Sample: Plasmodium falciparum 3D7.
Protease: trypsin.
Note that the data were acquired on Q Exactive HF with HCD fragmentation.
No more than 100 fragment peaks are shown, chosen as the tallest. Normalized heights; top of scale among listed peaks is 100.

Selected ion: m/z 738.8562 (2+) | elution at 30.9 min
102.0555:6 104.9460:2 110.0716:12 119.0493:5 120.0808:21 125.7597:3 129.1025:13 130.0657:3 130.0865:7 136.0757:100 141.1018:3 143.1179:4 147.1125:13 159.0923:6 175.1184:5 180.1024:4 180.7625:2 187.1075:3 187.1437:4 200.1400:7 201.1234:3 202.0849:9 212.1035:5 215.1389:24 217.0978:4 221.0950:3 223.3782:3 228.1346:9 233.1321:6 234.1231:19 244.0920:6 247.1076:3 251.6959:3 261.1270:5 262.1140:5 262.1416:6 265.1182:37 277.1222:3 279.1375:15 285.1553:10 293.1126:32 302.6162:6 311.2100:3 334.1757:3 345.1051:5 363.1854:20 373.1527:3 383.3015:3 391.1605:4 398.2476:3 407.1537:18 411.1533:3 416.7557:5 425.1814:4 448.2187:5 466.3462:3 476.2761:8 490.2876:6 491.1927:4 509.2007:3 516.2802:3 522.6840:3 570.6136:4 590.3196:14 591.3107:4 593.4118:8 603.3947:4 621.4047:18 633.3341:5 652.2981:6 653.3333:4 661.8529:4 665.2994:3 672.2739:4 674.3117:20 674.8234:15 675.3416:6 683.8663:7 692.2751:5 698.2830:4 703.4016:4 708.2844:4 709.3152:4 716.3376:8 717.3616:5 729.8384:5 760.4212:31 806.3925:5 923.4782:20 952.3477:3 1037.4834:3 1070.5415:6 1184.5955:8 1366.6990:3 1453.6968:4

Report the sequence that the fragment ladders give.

With m/z 738.8562 and charge 2+, the precursor has a neutral mass of 1475.698 Da.

y series read C-terminus first; origin at water plus a proton (19.018):
y1 147.1125: +128.0947 = K
y2 262.1416: +115.0291 = D
y3 363.1854: +101.0438 = T
y4 476.2761: +113.0907 = L/I
y5 590.3196: +114.0435 = N
y6 703.4016: +113.0820 = L/I
y7 760.4212: +57.0196 = G
y8 923.4782: +163.0570 = Y
y9 1070.5415: +147.0633 = F
y10 1184.5955: +114.0540 = N
Step from the final y ion to the whole peptide (MH+): 292.11 = a gap that fits E + Y (order open)

We read the b series from the N-terminus, starting from a proton (1.007):
b2 293.1126: +292.1053 = a gap that fits E + Y (order open)
b3 407.1537: +114.0411 = N

Result: [292.1053 Da]NFYGLNLTDK, incomplete where a mass is shown. L stands for leucine or isoleucine, which have the same mass.

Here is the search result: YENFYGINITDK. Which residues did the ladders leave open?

292.1053 = YE (calculated 292.106)
The whole peptide comes to 1475.693 Da, against 1475.698 measured.

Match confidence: confident
Peak identities:
* 147.1125 = y1
* 262.1416 = y2
* 363.1854 = y3
* 476.2761 = y4
* 590.3196 = y5
* 703.4016 = y6
* 760.4212 = y7
* 923.4782 = y8
* 1070.5415 = y9
* 1184.5955 = y10
* 293.1126 = b2
* 407.1537 = b3
* 129.1025 = y1-H2O
* 130.0865 = y1-NH3
* 265.1182 = a2
* 729.8384 = prec-H2O++
* 187.1437 = int. IT-CO
* 200.1400 = int. IN-CO
* 215.1389 = int. IT
* 228.1346 = int. IN
* 244.0920 = int. EN
* 285.1553 = int. GIN
* 334.1757 = int. YGI
* 373.1527 = int. ENF-H2O
* 391.1605 = int. ENF
* 425.1814 = int. NFY
* 448.2187 = int. YGIN
* 102.0555 = imm. E
* 120.0808 = imm. F
* 136.0757 = imm. Y